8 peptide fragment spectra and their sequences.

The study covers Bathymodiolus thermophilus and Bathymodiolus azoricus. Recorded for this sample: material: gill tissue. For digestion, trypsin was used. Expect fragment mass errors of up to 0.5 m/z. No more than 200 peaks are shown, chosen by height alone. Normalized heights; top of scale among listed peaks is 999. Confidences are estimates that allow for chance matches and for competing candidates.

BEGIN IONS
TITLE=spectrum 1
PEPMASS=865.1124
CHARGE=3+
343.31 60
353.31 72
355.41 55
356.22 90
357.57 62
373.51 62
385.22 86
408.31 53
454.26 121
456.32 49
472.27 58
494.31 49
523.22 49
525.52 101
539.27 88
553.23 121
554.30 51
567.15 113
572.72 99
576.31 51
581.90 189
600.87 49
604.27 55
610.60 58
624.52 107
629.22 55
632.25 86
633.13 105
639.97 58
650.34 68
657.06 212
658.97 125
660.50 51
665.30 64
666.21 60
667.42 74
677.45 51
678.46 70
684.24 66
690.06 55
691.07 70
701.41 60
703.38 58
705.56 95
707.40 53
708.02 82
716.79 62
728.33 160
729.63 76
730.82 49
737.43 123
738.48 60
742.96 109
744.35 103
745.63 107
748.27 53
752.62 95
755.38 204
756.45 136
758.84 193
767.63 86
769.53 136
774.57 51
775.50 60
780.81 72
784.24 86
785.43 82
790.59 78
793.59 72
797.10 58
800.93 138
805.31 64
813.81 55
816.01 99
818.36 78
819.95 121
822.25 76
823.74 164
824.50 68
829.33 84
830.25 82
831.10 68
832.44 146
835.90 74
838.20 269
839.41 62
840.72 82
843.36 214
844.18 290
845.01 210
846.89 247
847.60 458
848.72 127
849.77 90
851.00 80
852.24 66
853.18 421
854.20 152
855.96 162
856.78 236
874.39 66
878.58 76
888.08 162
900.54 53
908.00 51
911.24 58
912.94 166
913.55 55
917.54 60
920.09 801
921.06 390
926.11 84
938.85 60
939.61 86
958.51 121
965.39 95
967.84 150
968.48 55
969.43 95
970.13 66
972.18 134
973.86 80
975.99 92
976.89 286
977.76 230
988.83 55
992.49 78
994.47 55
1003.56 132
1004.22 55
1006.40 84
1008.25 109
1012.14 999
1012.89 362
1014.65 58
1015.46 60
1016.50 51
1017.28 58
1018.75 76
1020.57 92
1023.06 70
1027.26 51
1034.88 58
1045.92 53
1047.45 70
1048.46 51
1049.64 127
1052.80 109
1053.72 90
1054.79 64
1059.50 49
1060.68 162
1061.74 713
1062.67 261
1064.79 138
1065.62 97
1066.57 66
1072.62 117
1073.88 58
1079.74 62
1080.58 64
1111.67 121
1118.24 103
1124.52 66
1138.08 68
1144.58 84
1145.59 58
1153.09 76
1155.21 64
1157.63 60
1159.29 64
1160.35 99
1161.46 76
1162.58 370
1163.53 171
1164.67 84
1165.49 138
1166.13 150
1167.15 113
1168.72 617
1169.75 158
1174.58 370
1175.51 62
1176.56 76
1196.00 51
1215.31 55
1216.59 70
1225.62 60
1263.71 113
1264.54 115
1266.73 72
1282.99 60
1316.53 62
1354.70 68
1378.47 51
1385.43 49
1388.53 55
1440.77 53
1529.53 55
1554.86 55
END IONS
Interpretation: EKDVVALPILHDTPGEM[Oxidation]AQATDVK - 90%
Chemical formula: C112H185N29O39S
Bonds covered: 7 of 23
Peak labels: 1162.58 = y11 | 1263.71 = y12 | 632.25 = y12++ | 920.09 = y17++ | 1012.14 = y19++ | 1061.74 = y20++ | 1168.72 = y22++ | 472.27 = b4 | 755.38 = b7 | 1174.58 = b22++ | 454.26 = b4-H2O | 553.23 = b5-H2O | 737.43 = b7-H2O | 1060.68 = b10-H2O | 1163.53 = y11 13C

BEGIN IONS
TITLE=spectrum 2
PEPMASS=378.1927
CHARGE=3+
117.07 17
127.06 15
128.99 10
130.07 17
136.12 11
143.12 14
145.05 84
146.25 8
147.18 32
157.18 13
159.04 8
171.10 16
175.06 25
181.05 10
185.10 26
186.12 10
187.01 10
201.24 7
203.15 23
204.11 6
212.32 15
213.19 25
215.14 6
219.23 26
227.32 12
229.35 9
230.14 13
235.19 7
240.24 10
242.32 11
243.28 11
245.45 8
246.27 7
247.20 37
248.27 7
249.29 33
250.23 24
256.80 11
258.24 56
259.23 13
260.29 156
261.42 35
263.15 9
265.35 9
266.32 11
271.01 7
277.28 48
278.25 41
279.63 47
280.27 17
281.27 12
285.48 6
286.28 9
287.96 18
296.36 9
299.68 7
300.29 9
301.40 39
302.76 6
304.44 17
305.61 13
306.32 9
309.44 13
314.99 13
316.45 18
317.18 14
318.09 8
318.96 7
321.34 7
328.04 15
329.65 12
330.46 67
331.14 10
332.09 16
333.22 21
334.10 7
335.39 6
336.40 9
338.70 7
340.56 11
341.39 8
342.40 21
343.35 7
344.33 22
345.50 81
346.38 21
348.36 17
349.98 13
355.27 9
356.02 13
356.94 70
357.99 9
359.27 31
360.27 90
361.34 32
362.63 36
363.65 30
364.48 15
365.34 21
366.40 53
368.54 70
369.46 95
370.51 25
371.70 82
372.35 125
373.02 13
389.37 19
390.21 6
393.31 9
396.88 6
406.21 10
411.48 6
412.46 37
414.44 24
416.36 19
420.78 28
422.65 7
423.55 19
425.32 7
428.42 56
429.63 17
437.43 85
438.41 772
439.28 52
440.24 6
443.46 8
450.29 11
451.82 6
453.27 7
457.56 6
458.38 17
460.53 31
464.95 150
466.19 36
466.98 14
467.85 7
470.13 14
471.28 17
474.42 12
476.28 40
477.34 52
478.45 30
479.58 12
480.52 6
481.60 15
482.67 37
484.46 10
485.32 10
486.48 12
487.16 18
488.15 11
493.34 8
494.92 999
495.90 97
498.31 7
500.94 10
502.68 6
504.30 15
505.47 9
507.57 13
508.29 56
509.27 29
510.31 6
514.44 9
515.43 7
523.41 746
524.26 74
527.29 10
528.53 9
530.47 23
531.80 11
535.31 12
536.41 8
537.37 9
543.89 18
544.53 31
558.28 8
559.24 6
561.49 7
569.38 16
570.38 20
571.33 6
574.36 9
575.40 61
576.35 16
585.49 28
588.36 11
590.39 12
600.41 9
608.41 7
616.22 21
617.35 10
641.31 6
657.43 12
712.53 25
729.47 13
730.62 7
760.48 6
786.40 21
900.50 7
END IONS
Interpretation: SGIYHADELK - 99%
Chemical formula: C50H77N13O17
Bonds covered: 7 of 9
Peak labels: 147.18 = y1 | 260.29 = y2 | 575.40 = y5 | 712.53 = y6 | 356.94 = y6++ | 438.41 = y7++ | 494.92 = y8++ | 523.41 = y9++ | 145.05 = b2 | 258.24 = b3 | 437.43 = b8++ | 576.35 = y5 13C

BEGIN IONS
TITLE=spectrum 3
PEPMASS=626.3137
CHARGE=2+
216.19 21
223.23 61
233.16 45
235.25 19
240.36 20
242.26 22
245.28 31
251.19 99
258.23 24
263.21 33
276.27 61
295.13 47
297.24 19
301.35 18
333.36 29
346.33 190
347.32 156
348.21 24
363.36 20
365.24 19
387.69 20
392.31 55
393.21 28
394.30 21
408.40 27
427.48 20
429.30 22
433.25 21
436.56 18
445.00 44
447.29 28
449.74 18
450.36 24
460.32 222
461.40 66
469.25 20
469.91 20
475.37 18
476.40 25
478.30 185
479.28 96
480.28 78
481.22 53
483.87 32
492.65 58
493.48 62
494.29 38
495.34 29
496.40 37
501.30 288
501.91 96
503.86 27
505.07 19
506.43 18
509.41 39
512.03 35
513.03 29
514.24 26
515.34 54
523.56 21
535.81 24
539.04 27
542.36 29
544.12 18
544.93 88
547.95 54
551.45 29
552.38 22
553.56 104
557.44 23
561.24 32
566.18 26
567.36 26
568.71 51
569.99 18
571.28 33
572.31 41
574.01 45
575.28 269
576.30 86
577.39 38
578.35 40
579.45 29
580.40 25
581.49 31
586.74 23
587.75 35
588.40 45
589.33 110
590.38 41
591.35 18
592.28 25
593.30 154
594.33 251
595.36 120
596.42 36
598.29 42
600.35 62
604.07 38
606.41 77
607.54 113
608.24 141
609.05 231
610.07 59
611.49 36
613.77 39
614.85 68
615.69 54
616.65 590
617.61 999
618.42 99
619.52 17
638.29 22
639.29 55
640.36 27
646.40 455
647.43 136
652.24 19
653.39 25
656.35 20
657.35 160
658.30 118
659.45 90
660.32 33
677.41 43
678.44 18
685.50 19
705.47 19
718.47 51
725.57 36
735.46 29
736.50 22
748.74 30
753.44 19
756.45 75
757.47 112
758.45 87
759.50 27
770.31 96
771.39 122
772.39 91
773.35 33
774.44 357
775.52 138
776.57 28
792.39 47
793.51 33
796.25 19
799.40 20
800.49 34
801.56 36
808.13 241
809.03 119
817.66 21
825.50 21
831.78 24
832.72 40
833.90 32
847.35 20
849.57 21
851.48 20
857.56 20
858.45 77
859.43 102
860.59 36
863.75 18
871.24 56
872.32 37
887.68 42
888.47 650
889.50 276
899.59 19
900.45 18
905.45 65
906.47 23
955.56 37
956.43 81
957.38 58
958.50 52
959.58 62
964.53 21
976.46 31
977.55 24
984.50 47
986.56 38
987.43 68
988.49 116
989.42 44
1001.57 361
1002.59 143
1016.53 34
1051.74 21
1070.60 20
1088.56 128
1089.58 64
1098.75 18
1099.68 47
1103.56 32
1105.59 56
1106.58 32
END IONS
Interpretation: YSLNQADLAEK - 99%
Chemical formula: C54H86N14O20
Bonds covered: 10 of 10
Peak labels: 276.27 = y2 | 460.32 = y4 | 575.28 = y5 | 646.40 = y6 | 774.44 = y7 | 888.47 = y8 | 1001.57 = y9 | 501.30 = y9++ | 1088.56 = y10 | 544.93 = y10++ | 251.19 = b2 | 478.30 = b4 | 606.41 = b5 | 677.41 = b6 | 792.39 = b7 | 905.45 = b8 | 976.46 = b9 | 1105.59 = b10 | 258.23 = y2-H2O | 756.45 = y7-H2O | 1070.60 = y10-H2O | 233.16 = b2-H2O | 589.33 = b5-NH3 | 617.61 = precursor-H2O++ | 461.40 = y4 13C | 576.30 = y5 13C | 590.38 = b5-NH3 13C | 647.43 = y6 13C | 678.44 = b6 13C | 775.52 = y7 13C | 889.50 = y8 13C | 906.47 = b8 13C | 977.55 = b9 13C | 1002.59 = y9 13C | 1089.58 = y10 13C | 1106.58 = b10 13C

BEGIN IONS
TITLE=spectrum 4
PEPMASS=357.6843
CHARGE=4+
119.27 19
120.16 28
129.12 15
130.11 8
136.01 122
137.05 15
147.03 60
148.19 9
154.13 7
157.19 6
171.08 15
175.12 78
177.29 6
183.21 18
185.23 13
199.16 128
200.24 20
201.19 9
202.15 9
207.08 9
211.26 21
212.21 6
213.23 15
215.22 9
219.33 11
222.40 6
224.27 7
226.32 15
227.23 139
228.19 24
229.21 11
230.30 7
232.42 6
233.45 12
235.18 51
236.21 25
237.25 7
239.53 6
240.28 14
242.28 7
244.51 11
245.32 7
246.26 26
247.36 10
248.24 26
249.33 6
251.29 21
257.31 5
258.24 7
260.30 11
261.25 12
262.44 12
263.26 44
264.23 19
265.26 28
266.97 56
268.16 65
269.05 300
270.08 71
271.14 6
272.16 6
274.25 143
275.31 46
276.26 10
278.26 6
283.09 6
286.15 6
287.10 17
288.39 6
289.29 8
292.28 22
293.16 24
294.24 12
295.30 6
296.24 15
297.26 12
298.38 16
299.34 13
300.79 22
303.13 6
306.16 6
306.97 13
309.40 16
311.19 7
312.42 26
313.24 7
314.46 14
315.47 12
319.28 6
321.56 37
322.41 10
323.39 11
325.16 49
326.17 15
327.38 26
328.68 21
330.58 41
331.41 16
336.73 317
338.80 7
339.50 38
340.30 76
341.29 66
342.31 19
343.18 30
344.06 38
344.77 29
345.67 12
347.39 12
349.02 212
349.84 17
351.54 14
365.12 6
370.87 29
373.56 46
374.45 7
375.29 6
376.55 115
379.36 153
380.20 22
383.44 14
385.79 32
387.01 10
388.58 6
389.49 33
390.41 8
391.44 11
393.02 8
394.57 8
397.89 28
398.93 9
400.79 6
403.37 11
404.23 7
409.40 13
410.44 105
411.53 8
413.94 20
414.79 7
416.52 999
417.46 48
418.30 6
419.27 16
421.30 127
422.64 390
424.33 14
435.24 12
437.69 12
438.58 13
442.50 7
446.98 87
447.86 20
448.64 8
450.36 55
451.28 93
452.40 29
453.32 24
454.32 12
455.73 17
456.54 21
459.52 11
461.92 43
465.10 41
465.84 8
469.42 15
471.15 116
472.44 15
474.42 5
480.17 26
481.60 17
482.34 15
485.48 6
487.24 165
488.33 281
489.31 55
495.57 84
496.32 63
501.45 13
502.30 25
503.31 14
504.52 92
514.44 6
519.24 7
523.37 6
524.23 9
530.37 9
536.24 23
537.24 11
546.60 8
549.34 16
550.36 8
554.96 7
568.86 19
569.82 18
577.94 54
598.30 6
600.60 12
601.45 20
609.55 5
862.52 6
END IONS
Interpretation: YEKDDKLDFVR - 99%
Chemical formula: C64H98N16O21
Bonds covered: 4 of 10
Peak labels: 175.12 = y1 | 274.25 = y2 | 379.36 = y9+++ | 422.64 = y10+++ | 293.16 = b2 | 416.52 = y10-H2O+++ | 265.26 = a2 | 269.05 = b4++ or y4++ | 336.73 = y8+++ or b8+++ | 421.30 = y3 or b3 | 446.98 = y7++ or b7++ | 495.57 = b8-H2O++ or y8-H2O++ | 504.52 = y8++ or b8++ | 120.16 = imm F | 136.01 = imm Y

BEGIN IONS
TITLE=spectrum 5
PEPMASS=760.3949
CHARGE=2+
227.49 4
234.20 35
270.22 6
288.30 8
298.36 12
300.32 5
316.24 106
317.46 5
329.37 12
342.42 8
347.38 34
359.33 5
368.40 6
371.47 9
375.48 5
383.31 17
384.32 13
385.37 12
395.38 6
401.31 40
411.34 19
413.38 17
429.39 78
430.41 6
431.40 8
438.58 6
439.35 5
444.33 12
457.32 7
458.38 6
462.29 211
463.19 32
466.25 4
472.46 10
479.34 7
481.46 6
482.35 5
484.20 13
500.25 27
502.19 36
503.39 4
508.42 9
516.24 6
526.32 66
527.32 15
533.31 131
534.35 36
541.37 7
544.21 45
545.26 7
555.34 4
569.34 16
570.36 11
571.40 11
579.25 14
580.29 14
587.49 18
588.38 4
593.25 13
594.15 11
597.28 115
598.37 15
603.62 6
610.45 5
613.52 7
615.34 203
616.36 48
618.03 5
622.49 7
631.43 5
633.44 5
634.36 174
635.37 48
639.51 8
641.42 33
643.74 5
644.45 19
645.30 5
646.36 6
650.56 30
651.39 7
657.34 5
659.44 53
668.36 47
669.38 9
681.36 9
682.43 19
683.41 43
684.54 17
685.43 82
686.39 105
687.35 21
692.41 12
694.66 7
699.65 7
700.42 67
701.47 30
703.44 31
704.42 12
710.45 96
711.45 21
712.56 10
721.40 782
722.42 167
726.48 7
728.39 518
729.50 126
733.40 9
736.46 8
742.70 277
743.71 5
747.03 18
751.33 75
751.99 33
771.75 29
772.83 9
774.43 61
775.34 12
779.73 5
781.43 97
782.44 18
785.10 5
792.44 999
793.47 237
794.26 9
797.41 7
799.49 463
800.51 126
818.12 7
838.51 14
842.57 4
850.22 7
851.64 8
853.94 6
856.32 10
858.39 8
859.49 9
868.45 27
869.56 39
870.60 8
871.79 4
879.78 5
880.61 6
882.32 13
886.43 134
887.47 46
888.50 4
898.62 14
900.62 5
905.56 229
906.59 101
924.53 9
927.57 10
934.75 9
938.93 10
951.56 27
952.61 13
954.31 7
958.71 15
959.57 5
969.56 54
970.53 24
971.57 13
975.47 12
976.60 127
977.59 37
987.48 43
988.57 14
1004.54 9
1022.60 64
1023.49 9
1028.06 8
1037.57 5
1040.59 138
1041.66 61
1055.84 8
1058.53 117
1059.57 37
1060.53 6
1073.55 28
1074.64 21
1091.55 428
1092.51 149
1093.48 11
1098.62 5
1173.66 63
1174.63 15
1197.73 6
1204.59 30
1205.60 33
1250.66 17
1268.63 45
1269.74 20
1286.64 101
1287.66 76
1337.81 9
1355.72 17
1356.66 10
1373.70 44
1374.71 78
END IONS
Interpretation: SDLIDAIASTADLSK - 99%
Chemical formula: C64H110N16O26
Bonds covered: 13 of 14
Peak labels: 234.20 = y2 | 347.38 = y3 | 462.29 = y4 | 533.31 = y5 | 634.36 = y6 | 721.40 = y7 | 792.44 = y8 | 905.56 = y9 | 976.60 = y10 | 1091.55 = y11 | 1204.59 = y12 | 659.44 = y13++ | 316.24 = b3 | 429.39 = b4 | 544.21 = b5 | 615.34 = b6 | 728.39 = b7 | 799.49 = b8 | 886.43 = b9 | 987.48 = b10 | 1058.53 = b11 | 1173.66 = b12 | 1286.64 = b13 | 1373.70 = b14 | 703.44 = y7-H2O | 774.43 = y8-H2O | 1073.55 = y11-H2O | 526.32 = b5-H2O | 597.28 = b6-H2O | 710.45 = b7-H2O | 781.43 = b8-H2O | 868.45 = b9-H2O | 969.56 = b10-H2O | 1040.59 = b11-H2O | 1268.63 = b13-H2O | 401.31 = a4 | 700.42 = a7 | 430.41 = b4 13C | 463.19 = y4 13C | 527.32 = b5-H2O 13C | 534.35 = y5 13C | 545.26 = b5 13C | 598.37 = b6-H2O 13C | 635.37 = y6 13C | 704.42 = y7-H2O 13C | 711.45 = b7-H2O 13C | 722.42 = y7 13C | 729.50 = b7 13C | 775.34 = y8-H2O 13C | 782.44 = b8-H2O 13C | 793.47 = y8 13C | 800.51 = b8 13C | 906.59 = y9 13C | 970.53 = b10-H2O 13C | 977.59 = y10 13C | 988.57 = b10 13C | 1041.66 = b11-H2O 13C | 1059.57 = b11 13C | 1092.51 = y11 13C | 1174.63 = b12 13C | 1269.74 = b13-H2O 13C | 1287.66 = b13 13C

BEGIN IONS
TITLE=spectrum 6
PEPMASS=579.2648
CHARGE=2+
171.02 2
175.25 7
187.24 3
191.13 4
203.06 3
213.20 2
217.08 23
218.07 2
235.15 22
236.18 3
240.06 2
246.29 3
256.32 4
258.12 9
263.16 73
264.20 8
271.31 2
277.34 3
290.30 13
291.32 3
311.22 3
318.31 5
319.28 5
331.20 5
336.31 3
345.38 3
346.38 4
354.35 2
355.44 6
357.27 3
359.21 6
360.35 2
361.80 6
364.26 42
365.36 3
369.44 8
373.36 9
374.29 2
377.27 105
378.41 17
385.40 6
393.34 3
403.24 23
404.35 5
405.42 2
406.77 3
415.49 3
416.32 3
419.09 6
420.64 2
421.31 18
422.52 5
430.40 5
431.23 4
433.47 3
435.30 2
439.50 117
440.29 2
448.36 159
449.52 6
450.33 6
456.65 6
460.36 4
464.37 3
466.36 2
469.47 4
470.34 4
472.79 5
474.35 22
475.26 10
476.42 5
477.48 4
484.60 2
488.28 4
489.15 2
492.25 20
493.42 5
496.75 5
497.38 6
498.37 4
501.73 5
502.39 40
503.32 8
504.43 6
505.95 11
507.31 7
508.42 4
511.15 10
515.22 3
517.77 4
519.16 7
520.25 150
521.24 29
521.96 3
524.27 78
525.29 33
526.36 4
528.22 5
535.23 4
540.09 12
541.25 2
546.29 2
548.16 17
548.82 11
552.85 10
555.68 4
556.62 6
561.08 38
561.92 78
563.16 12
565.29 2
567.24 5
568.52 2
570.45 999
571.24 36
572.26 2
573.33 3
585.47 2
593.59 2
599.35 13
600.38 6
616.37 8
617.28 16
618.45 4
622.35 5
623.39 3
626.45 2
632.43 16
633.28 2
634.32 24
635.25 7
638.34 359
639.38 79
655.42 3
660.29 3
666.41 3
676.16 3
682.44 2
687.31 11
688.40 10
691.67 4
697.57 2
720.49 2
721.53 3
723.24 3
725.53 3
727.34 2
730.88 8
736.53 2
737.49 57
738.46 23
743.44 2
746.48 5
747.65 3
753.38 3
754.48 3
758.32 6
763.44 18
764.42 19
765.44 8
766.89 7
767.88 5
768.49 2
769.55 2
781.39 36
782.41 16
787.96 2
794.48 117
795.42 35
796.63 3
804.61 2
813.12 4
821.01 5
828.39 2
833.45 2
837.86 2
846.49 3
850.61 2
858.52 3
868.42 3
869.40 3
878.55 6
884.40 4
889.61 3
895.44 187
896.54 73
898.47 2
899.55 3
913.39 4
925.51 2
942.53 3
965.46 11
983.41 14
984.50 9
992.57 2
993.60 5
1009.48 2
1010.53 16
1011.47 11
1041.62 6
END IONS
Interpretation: FDTGVNFSDR - 99%
Chemical formula: C50H72N14O18
Bonds covered: 6 of 9
Peak labels: 377.27 = y3 | 524.27 = y4 | 638.34 = y5 | 737.49 = y6 | 794.48 = y7 | 895.44 = y8 | 448.36 = y8++ | 263.16 = b2 | 364.26 = b3 | 520.25 = b5 | 634.32 = b6 | 781.39 = b7 | 439.50 = y8-H2O++ | 403.24 = b4-H2O | 502.39 = b5-H2O | 235.15 = a2 | 570.45 = precursor-H2O++ | 365.36 = b3 13C | 378.41 = y3 13C | 404.35 = b4-H2O 13C | 503.32 = b5-H2O 13C | 521.24 = b5 13C | 525.29 = y4 13C | 635.25 = b6 13C | 639.38 = y5 13C | 738.46 = y6 13C | 782.41 = b7 13C | 795.42 = y7 13C | 896.54 = y8 13C

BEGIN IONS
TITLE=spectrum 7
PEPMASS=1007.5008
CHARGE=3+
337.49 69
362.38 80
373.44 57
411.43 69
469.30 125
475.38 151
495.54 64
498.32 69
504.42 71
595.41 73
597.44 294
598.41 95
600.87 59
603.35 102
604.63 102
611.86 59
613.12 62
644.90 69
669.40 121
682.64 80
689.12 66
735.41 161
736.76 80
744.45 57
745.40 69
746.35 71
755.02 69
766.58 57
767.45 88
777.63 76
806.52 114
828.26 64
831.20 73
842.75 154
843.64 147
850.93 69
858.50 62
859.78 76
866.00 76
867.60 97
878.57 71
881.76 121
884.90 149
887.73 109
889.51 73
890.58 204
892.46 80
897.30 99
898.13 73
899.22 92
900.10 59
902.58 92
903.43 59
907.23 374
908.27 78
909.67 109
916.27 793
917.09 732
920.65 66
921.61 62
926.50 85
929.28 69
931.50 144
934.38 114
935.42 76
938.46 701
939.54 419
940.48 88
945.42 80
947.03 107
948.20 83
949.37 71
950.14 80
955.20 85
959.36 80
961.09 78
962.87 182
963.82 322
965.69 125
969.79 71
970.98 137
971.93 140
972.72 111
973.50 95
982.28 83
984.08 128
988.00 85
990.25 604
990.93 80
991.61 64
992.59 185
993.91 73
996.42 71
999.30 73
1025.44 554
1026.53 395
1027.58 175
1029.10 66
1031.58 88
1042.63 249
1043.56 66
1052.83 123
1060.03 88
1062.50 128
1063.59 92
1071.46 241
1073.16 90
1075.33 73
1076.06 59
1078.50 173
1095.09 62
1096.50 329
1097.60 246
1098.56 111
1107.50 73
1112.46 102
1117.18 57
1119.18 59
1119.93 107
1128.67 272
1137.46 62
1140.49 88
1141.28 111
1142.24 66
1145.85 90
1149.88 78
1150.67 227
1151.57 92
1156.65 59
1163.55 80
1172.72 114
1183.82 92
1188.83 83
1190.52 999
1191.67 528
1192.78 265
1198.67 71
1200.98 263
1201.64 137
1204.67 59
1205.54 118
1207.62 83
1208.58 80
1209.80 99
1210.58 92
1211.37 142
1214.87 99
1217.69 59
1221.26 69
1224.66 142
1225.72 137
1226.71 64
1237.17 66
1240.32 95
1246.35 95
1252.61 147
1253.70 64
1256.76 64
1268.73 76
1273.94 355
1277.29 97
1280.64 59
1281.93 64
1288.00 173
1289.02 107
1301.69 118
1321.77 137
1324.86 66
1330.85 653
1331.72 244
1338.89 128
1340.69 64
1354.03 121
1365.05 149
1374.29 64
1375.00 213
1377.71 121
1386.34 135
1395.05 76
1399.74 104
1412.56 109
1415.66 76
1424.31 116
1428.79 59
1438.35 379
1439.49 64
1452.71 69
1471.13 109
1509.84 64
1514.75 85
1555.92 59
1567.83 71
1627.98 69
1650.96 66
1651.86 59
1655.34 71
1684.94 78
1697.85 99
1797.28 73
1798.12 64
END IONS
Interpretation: DMSLFKPEELPPELGLQASGDYQLSQK - 90%
Chemical formula: C134H210N32O45S
Bonds covered: 8 of 26
Peak labels: 475.38 = y4 | 603.35 = y5 | 938.46 = y8 | 1025.44 = y9 | 1096.50 = y10 | 1224.66 = y11 | 867.60 = y16++ | 916.27 = y17++ | 1190.52 = b10 | 899.22 = b16++ | 962.87 = b17++ | 1209.80 = b22++ | 1273.94 = b23++ | 1078.50 = y10-H2O | 939.54 = y8 13C | 1026.53 = y9 13C | 1097.60 = y10 13C | 1191.67 = b10 13C | 1225.72 = y11 13C

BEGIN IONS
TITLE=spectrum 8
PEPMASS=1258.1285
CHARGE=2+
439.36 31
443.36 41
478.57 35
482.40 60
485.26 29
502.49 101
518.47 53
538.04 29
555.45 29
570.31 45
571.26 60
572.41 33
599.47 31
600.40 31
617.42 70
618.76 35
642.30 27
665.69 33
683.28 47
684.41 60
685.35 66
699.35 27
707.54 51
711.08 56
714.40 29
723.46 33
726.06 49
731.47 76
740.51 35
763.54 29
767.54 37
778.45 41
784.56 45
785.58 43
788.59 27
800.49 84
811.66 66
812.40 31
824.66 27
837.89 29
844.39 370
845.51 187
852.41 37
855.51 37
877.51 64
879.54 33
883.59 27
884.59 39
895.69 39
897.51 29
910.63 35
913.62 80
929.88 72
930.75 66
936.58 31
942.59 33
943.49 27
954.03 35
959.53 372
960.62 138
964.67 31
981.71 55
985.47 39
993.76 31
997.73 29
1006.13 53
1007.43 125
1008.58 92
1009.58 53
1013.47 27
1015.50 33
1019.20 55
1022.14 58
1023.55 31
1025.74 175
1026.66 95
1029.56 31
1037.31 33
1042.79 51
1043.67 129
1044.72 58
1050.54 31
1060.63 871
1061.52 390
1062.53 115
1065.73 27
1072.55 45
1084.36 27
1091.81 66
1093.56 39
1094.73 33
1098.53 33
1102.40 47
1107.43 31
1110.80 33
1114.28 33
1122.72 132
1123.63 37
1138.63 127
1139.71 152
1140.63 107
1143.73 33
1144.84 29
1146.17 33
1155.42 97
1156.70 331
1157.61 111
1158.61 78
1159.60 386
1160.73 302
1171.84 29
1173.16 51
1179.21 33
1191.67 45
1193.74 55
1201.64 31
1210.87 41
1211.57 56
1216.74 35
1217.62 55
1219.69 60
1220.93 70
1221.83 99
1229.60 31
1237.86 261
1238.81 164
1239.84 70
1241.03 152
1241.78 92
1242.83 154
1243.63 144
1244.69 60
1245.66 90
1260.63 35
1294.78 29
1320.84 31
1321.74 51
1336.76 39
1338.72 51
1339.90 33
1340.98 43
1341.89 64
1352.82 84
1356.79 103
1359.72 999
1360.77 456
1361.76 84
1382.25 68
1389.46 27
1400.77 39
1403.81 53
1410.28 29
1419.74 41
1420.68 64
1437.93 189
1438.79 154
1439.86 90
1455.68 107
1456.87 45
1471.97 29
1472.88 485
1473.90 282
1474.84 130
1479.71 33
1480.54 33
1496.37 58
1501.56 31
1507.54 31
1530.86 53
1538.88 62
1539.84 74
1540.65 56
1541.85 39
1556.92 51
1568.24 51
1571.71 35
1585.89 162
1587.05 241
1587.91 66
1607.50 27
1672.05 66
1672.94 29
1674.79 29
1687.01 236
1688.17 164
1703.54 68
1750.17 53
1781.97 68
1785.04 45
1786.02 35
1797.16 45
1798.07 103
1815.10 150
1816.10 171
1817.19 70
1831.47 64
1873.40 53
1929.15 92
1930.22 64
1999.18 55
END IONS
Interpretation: TGEDNAIQTLIVTVTDLNDETPR - 99%
Chemical formula: C105H175N29O42
Bonds covered: 14 of 22
Peak labels: 502.49 = y4 | 617.42 = y5 | 731.47 = y6 | 844.39 = y7 | 959.53 = y8 | 1060.63 = y9 | 1159.60 = y10 | 1260.63 = y11 | 1359.72 = y12 | 1472.88 = y13 | 1585.89 = y14 | 1687.01 = y15 | 1815.10 = y16 | 1999.18 = y18 | 1043.67 = b10 | 1156.70 = b11 | 1356.79 = b13 | 1556.92 = b15 | 1785.04 = b17 | 485.26 = y4-NH3 | 714.40 = y6-NH3 | 1798.07 = y16-NH3 | 570.31 = b6-H2O | 571.26 = b6-NH3 | 683.28 = b7-H2O | 684.41 = b7-NH3 | 812.40 = b8-NH3 | 1138.63 = b11-H2O | 1139.71 = b11-NH3 | 1338.72 = b13-H2O | 1437.93 = b14-H2O | 1538.88 = b15-H2O | 1539.84 = b15-NH3 | 845.51 = y7 13C | 960.62 = y8 13C | 1044.72 = b10 13C | 1061.52 = y9 13C | 1140.63 = b11-NH3 13C | 1157.61 = b11 13C | 1160.73 = y10 13C | 1339.90 = b13-H2O 13C | 1360.77 = y12 13C | 1473.90 = y13 13C | 1540.65 = b15-NH3 13C | 1688.17 = y15 13C | 1786.02 = b17 13C | 1816.10 = y16 13C